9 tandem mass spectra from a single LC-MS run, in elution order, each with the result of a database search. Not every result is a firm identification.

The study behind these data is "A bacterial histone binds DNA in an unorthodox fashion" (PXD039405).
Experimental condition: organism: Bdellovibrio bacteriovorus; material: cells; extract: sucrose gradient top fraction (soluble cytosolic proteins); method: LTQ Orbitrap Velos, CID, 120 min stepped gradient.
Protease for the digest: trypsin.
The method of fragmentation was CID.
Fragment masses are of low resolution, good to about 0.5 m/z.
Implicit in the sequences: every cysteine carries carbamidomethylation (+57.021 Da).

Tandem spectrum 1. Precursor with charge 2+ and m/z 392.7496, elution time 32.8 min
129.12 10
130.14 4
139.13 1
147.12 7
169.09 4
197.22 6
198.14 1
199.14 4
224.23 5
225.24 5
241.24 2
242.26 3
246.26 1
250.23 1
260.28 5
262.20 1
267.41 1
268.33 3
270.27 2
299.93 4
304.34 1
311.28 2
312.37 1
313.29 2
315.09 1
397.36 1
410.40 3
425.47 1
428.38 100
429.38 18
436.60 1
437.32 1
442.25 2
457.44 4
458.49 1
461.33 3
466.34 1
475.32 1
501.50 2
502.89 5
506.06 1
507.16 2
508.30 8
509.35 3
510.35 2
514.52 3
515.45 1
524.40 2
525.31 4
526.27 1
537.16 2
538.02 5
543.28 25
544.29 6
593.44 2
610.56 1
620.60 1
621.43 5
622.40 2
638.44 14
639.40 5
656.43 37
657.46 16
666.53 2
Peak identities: 147.12 = y1; 260.28 = y2; 428.38 = y4; 543.28 = y5; 656.43 = y6; 638.44 = b6; 129.12 = y1-H2O; 313.29 = y3-H2O; 224.23 = b2-H2O; 225.24 = b2-NH3; 508.30 = b5-NH3; 621.43 = b6-NH3; 429.38 = y4 iso1; 509.35 = b5-NH3 iso1; 544.29 = y5 iso1; 622.40 = b6-NH3 iso1; 657.46 = y6 iso1
Best match: KLDPAIK
Probability: 85%
Formula: C36H65N9O10; Mass error: -1.0 ppm; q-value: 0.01; Measured neutral mass: 783.485 Da

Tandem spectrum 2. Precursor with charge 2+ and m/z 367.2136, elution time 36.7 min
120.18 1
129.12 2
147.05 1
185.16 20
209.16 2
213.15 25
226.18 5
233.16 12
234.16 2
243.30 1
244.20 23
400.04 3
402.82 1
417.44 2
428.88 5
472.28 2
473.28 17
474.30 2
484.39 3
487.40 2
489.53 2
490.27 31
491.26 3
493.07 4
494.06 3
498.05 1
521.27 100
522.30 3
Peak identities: -
Best match: none found
Measured neutral mass: 732.413 Da

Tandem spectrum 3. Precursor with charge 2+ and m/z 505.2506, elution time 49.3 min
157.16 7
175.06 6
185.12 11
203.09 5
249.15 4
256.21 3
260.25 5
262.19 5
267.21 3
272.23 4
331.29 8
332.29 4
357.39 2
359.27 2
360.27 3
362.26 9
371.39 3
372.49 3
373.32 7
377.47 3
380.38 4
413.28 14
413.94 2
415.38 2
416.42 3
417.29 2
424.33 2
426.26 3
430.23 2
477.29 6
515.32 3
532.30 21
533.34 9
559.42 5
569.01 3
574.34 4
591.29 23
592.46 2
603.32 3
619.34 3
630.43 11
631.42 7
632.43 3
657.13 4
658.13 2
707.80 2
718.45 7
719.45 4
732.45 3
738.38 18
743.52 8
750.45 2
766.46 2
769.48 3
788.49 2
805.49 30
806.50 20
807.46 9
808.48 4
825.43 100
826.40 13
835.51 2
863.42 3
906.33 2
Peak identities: 262.19 = y2; 477.29 = y4; 591.29 = y5; 738.38 = y6; 825.43 = y7; 413.28 = y7 2+; 185.12 = b2; 272.23 = b3; 533.34 = b5; 863.42 = b8; 574.34 = y5-NH3; 515.32 = b5-H2O; 603.32 = b6-NH3; 157.16 = a2; 592.46 = y5 iso1; 826.40 = y7 iso1
Best match: ALSFNSQDK
Probability: 95%
Formula: C43H68N12O16; Mass error: -1.0 ppm; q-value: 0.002; Measured neutral mass: 1008.487 Da

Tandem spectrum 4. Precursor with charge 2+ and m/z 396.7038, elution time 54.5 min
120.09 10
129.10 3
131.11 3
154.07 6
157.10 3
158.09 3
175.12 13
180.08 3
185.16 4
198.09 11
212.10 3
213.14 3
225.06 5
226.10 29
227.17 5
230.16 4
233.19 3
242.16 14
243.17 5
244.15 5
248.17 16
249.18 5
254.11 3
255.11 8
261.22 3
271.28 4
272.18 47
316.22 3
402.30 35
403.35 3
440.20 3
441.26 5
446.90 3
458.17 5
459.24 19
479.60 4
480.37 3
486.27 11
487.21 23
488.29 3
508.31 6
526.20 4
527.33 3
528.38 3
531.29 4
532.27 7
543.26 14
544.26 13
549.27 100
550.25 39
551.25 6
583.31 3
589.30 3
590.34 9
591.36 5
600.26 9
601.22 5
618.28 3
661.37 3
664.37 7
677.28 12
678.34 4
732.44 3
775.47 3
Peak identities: -
Best match: unknown
Measured neutral mass: 791.393 Da

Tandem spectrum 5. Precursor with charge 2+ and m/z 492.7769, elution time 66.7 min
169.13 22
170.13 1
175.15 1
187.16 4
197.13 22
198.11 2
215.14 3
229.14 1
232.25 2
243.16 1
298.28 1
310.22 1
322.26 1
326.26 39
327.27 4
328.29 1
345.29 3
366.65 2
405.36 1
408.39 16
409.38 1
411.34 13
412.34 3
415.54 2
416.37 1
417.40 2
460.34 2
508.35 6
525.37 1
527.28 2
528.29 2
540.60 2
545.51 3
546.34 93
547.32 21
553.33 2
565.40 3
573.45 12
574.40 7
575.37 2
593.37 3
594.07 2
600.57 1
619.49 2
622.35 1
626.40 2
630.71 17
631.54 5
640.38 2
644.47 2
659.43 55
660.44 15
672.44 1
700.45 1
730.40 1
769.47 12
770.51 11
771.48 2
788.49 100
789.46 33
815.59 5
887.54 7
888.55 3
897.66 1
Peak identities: -
Best match: unidentified
Measured neutral mass: 983.539 Da

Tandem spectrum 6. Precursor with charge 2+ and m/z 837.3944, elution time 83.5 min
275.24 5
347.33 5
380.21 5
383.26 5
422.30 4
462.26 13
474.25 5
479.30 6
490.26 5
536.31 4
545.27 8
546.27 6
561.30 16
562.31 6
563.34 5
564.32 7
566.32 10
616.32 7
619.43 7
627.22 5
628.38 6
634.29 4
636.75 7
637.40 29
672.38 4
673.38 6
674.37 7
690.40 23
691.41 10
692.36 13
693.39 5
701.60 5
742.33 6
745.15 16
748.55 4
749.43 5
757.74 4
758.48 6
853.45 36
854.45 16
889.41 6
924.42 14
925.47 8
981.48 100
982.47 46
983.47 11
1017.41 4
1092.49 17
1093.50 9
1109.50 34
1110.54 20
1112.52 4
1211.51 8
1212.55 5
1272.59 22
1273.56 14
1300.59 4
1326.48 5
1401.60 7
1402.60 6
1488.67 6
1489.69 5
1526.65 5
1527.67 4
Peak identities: -
Best match: no peptide assigned
Measured neutral mass: 1672.774 Da

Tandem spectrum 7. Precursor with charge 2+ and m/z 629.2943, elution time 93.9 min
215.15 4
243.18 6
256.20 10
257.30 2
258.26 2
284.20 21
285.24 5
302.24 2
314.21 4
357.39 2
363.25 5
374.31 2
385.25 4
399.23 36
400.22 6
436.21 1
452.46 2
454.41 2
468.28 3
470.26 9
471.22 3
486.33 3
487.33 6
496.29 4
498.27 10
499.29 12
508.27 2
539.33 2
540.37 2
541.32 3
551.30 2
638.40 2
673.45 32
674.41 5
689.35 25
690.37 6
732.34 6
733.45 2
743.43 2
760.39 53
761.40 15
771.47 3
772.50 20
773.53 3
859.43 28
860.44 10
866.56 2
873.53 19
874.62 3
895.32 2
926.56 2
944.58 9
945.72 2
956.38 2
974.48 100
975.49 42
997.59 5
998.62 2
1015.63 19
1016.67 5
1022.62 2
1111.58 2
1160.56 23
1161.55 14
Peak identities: -
Best match: no confident match
Measured neutral mass: 1256.574 Da

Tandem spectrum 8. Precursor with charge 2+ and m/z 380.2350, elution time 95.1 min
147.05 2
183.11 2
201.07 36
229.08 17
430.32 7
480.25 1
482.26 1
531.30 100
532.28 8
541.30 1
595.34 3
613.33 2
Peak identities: 147.05 = y1; 430.32 = y4; 531.30 = y5; 229.08 = b2; 613.33 = b6; 482.26 = b5-H2O; 595.34 = b6-H2O; 201.07 = a2; 532.28 = y5 iso1
Best match: DITGLIK
Probability: 75%
Measured neutral mass: 758.455 Da

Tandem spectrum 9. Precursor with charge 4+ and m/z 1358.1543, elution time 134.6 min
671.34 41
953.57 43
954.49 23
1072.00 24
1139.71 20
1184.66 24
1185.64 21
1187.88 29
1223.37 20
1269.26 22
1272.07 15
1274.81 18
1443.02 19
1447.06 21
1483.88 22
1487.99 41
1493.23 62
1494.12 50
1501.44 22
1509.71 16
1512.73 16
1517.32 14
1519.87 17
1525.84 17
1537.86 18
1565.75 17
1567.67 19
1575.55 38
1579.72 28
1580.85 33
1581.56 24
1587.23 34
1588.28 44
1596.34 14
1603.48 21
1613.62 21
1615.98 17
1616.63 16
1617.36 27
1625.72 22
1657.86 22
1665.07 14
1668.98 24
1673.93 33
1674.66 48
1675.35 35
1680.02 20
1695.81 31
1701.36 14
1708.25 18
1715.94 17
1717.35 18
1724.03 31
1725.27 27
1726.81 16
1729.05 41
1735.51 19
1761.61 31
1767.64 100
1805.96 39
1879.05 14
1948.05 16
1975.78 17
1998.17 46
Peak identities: -
Best match: no peptide assigned
Measured neutral mass: 5428.588 Da